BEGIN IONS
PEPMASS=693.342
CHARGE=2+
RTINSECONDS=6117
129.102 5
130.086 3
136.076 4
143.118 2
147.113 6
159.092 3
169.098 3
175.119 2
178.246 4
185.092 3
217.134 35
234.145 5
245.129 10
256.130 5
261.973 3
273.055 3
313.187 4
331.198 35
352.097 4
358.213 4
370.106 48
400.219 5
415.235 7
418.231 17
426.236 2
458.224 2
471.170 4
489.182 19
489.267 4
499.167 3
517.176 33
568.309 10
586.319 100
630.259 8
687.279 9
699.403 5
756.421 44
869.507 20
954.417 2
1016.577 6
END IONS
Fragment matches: 147.113 = y1; 234.145 = y2; 331.198 = y3; 418.231 = y4; 489.267 = y5; 586.319 = y6; 699.403 = y7; 756.421 = y8; 869.507 = y9; 1016.577 = y10; 273.055 = b2; 370.106 = b3; 517.176 = b4; 630.259 = b5; 687.279 = b6; 129.102 = y1-H2O; 130.086 = y1-NH3; 313.187 = y3-H2O; 400.219 = y4-H2O; 568.309 = y6-H2O; 352.097 = b3-H2O; 499.167 = b4-H2O; 489.182 = a4; 169.098 = internal-PA; 185.092 = internal-SP; 217.134 = internal-PF-CO; 245.129 = internal-PF; 256.130 = internal-PAS; 358.213 = internal-PFL; 415.235 = internal-PFLG
Sequences that fit:
1. C(pyrocam)EPFLGIPASPSK: leaning, 75%
Measured neutral mass: 1384.669 Da

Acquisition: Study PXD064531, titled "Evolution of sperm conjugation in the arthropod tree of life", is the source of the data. Experimental condition: organism: Cuerna striata; material: spermatostyles (pooled from several males); extract: SDS-PAGE gel slice, in-gel tryptic digest; fraction: gel slice 2. Digestion: trypsin. Spectra were acquired on Orbitrap Fusion Lumos.